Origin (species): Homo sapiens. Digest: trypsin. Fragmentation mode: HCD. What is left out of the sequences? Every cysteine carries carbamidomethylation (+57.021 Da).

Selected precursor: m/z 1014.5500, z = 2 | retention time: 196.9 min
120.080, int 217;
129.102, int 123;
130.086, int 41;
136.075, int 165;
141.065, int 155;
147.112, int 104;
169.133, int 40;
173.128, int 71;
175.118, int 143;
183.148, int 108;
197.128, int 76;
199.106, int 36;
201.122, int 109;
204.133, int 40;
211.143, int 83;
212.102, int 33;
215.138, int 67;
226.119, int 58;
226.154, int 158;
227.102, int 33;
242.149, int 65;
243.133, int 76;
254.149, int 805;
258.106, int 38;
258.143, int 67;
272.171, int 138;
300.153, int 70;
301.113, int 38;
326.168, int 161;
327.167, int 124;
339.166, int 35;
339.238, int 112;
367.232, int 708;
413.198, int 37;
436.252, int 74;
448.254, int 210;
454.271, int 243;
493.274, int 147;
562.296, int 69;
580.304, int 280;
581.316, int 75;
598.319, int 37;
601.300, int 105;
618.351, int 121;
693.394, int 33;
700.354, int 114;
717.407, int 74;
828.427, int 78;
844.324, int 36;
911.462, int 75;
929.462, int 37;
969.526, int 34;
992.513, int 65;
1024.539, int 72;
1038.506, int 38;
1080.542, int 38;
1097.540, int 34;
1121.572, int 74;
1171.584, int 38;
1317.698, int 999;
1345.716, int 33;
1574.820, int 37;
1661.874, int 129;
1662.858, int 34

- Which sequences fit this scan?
  1. (carb)-PLLSGSIPVEQFVQTLEK (near certain)

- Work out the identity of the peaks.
  * 120.080 = imm. F
* 129.102 = y1-H2O+
* 130.086 = y1-NH3+
* 141.065 = b1+
* 147.112 = y1+
* 169.133 = int(PV-CO)
* 173.128 = int(LS-CO)
* 183.148 = int(IP-CO)
* 197.128 = int(PV)
* 201.122 = int(LS)
* 211.143 = int(IP)
* 215.138 = int(TL)
* 226.154 = a2+
* 243.133 = int(LE)
* 254.149 = b2+
* 258.106 = int(EQ)
* 258.143 = y2-H2O+
* 326.168 = int(PVE)
* 339.238 = a3+
* 367.232 = b3+
* 436.252 = b4-H2O+
* 454.271 = b4+
* 493.274 = b5-H2O+
* 580.304 = b6-H2O+
* 598.319 = b6+
* 618.351 = y5+
* 693.394 = b7-H2O+
* 717.407 = y6+
* 1121.572 = y9+
* 1317.698 = y11+
* 1574.820 = y14+
* 1661.874 = y15+